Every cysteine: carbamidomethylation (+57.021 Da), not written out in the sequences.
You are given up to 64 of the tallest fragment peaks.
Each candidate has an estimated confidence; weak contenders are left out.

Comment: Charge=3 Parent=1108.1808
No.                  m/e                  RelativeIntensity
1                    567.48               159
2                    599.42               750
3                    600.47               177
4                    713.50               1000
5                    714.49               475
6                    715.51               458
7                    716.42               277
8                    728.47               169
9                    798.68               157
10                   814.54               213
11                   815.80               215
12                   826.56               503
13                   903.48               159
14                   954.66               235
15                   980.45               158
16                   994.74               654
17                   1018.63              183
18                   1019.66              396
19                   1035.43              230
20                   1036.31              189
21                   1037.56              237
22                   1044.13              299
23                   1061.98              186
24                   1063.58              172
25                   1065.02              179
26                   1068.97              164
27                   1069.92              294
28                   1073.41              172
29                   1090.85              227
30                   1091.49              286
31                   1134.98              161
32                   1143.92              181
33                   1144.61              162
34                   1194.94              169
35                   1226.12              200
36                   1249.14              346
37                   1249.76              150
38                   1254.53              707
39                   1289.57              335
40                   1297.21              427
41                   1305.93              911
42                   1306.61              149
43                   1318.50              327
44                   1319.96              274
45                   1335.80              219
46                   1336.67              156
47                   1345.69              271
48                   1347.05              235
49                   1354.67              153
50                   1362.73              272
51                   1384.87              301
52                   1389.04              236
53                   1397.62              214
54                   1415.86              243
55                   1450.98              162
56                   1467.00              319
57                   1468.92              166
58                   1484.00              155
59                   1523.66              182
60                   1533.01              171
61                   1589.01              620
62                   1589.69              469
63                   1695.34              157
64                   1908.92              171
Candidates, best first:
- TNTNVTNAGYSLVDDEDDNSENQINPELIK: highly likely, 90%
Molecular formula: C137H216N38O58; Calculated monoisotopic mass: 3321.5121 Da; Precursor mass error: +2.6 ppm; Explained intensity: 49%; Cleavages seen: 13 of 29; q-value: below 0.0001; Source protein: Bifunctional autolysin (atl, A0A0H3K7X7); Location: 130-159; Organism: Staphylococcus aureus; Measured neutral mass: 3321.521 Da; Stretches of unproven order: T1-V5, G9-Y10, S11-L12, D14-S20, E21-N22, P26-I29
Interpreted peaks: y6 713.50, b24(2+) 1305.93, y5 599.42, y22(2+) 1254.53, y17(2+) 994.74, b29(2+) 1589.01, y7 826.56, y6 iso1 714.49, b23(2+) 1249.14, y23(2+) 1289.57, b27-H2O(2+) 1467.00, y18(2+) 1044.13, b25(2+) 1362.73, y8 954.66, y24(2+) 1347.05, b13 1335.80, y25(2+) 1397.62, b10-H2O 1018.63, y20(2+) 1143.92, y5 iso1 600.47, b20(2+) 1063.58, b13 iso1 1336.67

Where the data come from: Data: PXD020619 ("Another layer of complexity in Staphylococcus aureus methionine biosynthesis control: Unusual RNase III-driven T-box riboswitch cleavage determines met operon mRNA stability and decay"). Material from Staphylococcus aureus subsp. aureus str. Newman was analysed. Sample conditions: strain: Newman; material: cells; medium: chemically defined medium without methionine; treatment: methionine addition after methionine deprivation; dose: 10 mM methionine; time: 60 min after methionine addition; method: Orbitrap Elite, label-free. Proteins were subjected to digestion with trypsin. Fragmentation was done with CID. Fragment m/z values are accurate only to about 0.5.